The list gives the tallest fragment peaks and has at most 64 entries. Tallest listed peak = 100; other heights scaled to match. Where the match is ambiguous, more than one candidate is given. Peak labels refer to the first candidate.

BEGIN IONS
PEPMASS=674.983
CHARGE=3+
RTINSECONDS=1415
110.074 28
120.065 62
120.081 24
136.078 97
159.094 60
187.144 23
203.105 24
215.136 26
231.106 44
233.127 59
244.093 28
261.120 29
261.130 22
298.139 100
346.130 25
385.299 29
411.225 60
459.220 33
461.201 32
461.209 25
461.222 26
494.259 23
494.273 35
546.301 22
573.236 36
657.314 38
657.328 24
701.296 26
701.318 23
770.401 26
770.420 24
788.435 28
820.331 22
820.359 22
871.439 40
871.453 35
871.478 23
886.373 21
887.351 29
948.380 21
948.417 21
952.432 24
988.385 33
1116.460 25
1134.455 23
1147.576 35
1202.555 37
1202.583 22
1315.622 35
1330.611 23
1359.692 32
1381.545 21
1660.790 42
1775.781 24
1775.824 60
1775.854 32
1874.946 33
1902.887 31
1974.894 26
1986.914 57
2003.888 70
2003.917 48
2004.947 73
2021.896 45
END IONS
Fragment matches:
298.139 → int. PAE
136.078 → imm. Y
120.065 → y1
159.094 → imm. W
1775.824 → b15
411.225 → int. PAEI
233.127 → a2
1660.790 → b14
871.453 → b8-H2O
1359.692 → b11
461.201 → b4
261.120 → b2
770.401 → b7-H2O
346.130 → y3-NH3
1116.460 → y9-H2O
952.432 → b16²⁺
657.328 → b6-H2O
1330.611 → y11-H2O
820.331 → y7
948.417 → y8
Proposed peptide: YPAEITLTWQRDGEDQT (0.99)
Modified residues: none
Molecular formula: C88H131N23O32
Calculated monoisotopic mass: 2021.9330 Da
Intensity explained: 38%
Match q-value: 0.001
Neutral mass: 2021.927 Da
Residues the ladder does not order: Y1-P2, A3-E4, I5-W9, D12-E14

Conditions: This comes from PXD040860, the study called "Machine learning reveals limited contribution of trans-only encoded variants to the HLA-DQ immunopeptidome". Sample: Homo sapiens. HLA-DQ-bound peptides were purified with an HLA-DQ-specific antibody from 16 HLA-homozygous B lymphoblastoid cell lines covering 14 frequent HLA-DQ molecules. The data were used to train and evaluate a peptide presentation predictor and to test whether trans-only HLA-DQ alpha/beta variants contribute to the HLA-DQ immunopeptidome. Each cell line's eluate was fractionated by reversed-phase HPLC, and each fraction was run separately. Data were acquired on peptides that had not been treated with a protease. The instrument used was TripleTOF 5600.